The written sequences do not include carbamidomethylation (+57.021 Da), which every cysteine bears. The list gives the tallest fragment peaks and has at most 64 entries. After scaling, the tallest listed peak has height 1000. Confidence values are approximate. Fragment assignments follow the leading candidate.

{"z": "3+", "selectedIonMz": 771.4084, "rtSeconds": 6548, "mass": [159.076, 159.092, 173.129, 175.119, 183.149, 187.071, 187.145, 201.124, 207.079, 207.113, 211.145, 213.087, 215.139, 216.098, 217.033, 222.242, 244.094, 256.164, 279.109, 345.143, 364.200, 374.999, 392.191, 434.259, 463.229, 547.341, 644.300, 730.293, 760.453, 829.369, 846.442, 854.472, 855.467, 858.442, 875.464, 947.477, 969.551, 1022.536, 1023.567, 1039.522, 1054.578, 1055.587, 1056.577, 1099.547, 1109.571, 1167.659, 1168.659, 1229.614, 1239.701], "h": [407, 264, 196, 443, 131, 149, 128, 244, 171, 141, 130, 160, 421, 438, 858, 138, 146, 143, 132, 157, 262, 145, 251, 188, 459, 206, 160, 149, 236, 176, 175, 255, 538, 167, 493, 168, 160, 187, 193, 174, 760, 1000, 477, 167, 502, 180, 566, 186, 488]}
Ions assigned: 215.14 [a2] | 434.26 [y4] | 547.34 [y5] | 760.45 [y7] | 858.44 [y8-NH3] | 875.46 [y8] | 969.55 [b9] | 1022.54 [y9] | 1056.58 [b10] | 1109.57 [y10]
Possible sequences:
  ELGVKLELSSM[+15.9949]SFDNVLSSLK	90%
Mods: oxidation on M11
Chemical formula: C101H170N24O35S
Precursor mass error: +2.3 ppm
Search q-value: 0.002
Source protein: Transporter substrate-binding domain-containing protein (IGS65_004040, A0AAX1K640)
Protein positions: 77-97
Organism: Streptococcus mutans
Order not shown by the fragments: E1-S9, N15-V16, S18-K21

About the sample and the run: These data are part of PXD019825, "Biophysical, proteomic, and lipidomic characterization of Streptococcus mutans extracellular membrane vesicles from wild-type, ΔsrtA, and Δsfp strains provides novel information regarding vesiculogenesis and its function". Organism of origin: Streptococcus mutans serotype C. Conditions of this sample: material: cytoplasmic membrane; medium: Terleckyj defined medium; genotype: srtA deletion. Protein digestion was performed with trypsin. Spectrometer: Q Exactive HF.